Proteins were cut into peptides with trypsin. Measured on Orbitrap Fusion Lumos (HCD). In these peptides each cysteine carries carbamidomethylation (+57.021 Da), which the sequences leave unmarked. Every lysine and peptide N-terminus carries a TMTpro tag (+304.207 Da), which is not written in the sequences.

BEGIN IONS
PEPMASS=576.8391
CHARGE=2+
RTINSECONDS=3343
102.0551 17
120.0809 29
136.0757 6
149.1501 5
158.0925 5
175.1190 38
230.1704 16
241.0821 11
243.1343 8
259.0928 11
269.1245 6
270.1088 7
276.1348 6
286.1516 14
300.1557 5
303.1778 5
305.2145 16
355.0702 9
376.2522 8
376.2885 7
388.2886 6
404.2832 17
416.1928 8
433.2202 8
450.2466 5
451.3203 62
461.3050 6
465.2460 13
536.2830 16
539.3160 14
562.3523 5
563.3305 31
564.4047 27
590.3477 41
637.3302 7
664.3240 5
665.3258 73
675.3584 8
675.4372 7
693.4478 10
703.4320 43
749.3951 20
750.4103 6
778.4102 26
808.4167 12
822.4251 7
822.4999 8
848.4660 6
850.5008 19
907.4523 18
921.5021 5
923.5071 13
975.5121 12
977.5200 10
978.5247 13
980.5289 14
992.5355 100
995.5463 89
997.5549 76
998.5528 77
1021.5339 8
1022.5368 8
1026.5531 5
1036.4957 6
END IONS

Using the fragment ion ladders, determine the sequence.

The precursor sits at m/z 576.8391 with charge 2+, so the neutral mass is 1151.664 Da.

y series | from C-terminus | start H2O + H+ (19.018):
y1 175.1190: +156.1012 = R
y2 303.1778: +128.0588 = Q
y3 450.2466: +147.0688 = F
y4 563.3305: +113.0839 = L/I
y? 749.3951: +186.0646 = a gap that could be W, or A + D, or E + G
Step from the final y ion to the whole peptide (MH+): 403.28 = V with the terminal +304.21

In the b series, reading runs from the N-terminus and begins at a proton (1.007):
b1 404.2832: +403.2759 = V with the terminal +304.21
b2 461.3050: +57.0218 = G
b3 590.3477: +129.0427 = E
b4 703.4320: +113.0843 = L/I
b5 850.5008: +147.0688 = F
(MH+ - H2O) less the final b ion: 284.16 = a gap that could be Q + R

The matched peptide reads VGELFQR and has a calculated mass of 1151.662 Da. Note that the steps do not separate L from I.

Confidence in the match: very strong, 99%
What each peak is:
703.43 → b4
590.35 → b3
175.12 → y1
563.33 → y4
120.08 → F immonium
749.40 → y6
850.50 → b5
404.28 → b1
102.06 → E immonium
305.21 → whole tag
286.15 → y2-17
822.50 → a5
433.22 → y3-17
376.29 → a1
675.44 → a4
461.31 → b2
303.18 → y2
300.16 → int(GEL)
562.35 → a3
158.09 → y1-17
450.25 → y3
Another precursor seems to contribute: CAELEEELK, 3+, precursor 576.98. Ions: y1 451.32, b2 536.28, y2 564.40, b3 665.33, y3 693.45, b4 778.41, b5 907.45, b6 1036.50